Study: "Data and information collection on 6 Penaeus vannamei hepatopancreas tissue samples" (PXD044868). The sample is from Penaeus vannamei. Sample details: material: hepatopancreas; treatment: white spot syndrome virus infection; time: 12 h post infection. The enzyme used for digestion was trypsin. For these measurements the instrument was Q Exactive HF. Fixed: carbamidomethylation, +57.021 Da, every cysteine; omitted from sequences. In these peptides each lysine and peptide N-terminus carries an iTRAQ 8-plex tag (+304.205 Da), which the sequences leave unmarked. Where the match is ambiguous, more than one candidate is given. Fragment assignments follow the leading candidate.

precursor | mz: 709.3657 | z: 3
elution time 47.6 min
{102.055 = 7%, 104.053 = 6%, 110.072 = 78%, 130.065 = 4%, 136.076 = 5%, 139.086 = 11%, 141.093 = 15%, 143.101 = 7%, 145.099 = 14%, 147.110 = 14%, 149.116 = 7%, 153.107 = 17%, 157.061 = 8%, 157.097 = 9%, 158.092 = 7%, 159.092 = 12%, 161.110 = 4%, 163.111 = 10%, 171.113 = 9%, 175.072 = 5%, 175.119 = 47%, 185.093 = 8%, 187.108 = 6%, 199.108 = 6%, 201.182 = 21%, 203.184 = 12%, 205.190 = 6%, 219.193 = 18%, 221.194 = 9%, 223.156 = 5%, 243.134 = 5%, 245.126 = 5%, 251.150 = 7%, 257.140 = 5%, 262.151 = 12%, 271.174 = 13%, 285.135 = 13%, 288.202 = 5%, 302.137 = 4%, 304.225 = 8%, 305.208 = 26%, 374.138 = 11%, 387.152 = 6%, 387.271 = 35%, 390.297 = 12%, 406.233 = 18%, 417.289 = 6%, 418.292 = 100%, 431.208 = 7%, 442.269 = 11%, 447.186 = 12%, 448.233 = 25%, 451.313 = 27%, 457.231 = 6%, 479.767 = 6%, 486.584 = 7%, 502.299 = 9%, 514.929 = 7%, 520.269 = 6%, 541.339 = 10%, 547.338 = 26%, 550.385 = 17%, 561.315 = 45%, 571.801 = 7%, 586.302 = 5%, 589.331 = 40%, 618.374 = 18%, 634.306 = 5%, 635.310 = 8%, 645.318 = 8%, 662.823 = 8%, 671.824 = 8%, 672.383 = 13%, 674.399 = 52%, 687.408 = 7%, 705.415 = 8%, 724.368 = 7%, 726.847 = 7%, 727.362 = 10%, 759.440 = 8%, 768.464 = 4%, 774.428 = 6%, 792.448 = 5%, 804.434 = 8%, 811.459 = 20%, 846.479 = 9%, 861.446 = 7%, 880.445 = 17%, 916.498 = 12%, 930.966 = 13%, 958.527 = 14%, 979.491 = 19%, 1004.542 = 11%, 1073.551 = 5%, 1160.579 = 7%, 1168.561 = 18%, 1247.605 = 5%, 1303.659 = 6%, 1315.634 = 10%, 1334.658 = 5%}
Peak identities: {"102.055": "imm. E", "110.072": "imm. H", "157.061": "internal SS-H2O", "158.092": "y(1)-NH3", "159.092": "imm. W", "175.072": "internal SS", "175.119": "y(1)", "223.156": "internal HL-CO", "245.126": "y(2)-NH3", "251.150": "internal HL", "257.140": "internal FH-CO", "262.151": "y(2)", "285.135": "internal FH", "390.297": "a(1)", "406.233": "y(6)++", "418.292": "b(1)", "431.208": "y(3)-NH3", "448.233": "y(3)", "479.767": "y(7)++", "547.338": "b(2)", "561.315": "y(4)", "618.374": "b(3)", "674.399": "y(5)", "687.408": "b(4)-H2O", "705.415": "b(4)", "726.847": "b(11)++", "774.428": "b(5)-H2O", "792.448": "b(5)", "811.459": "y(6)", "958.527": "y(7)", "1073.551": "y(8)", "1160.579": "y(9)", "1168.561": "b(9)", "1247.605": "y(10)", "1315.634": "b(10)", "1334.658": "y(11)"}
Potential peptides: {"LEASSSSSDFHLLWSR": 0.50, "IEASSSSSDFHLLWSR": 0.50}
Measured neutral mass: 2125.075 Da